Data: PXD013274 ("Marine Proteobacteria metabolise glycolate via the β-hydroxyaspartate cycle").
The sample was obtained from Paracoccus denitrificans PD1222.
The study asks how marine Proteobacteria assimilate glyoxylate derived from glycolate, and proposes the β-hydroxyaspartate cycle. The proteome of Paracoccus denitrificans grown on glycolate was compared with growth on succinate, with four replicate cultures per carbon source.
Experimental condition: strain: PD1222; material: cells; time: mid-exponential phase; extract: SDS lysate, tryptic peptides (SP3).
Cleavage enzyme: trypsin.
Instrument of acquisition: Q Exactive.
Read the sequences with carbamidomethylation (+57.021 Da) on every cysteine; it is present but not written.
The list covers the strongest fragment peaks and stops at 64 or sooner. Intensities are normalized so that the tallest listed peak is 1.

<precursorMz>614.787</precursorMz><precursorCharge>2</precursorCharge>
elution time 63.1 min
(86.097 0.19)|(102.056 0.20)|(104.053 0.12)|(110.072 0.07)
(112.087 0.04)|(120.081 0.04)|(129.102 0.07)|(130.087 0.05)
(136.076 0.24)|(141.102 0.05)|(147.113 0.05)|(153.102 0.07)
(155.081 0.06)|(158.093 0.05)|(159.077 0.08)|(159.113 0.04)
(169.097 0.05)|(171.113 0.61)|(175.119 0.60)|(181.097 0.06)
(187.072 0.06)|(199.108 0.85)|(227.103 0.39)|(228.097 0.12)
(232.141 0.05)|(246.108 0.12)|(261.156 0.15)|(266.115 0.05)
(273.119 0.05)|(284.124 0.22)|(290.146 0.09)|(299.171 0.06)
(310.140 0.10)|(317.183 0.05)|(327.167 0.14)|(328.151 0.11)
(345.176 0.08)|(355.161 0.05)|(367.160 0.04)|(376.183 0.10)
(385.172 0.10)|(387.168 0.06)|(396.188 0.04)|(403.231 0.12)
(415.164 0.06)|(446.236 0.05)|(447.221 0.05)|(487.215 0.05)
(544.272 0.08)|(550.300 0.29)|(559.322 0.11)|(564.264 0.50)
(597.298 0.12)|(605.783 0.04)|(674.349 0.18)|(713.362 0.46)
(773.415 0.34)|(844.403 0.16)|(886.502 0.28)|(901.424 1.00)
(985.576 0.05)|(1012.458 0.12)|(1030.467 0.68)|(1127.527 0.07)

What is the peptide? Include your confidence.
1. TPEGMYFIDR (almost certain)

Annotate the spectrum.
y7 (901.424), b2 (199.108), y8 (1030.467), a2 (171.113), y1 (175.119), y9^2 (564.264), y5 (713.362), int(PE) (227.103), y4 (550.300), Y immonium (136.076), int(PEG) (284.124), E immonium (102.056), L/I immonium (86.097), y6 (844.403), y3 (403.231), M immonium (104.053), y8-H2O (1012.458), b3 (328.151), b4 (385.172), b3-H2O (310.140), y2 (290.146), int(EG-CO) (159.077), y9 (1127.527), b2-H2O (181.097), int(PEGM) (415.164), int(EG) (187.072), y2-NH3 (273.119), y1-NH3 (158.093), int(PEG-H2O) (266.115), b4-H2O (367.160), R-NH3 immonium (112.087), F immonium (120.081), p-H2O^2 (605.783)

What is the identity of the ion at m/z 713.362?
The peak at m/z 713.362 is assigned to y5, which represents the last 5 residues (YFIDR), charge 1+.

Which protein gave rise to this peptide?
L,D-TPase catalytic domain-containing protein (Pden_2578, A1B571), residues 81 to 90.

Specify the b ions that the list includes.
b2, b3 and b4.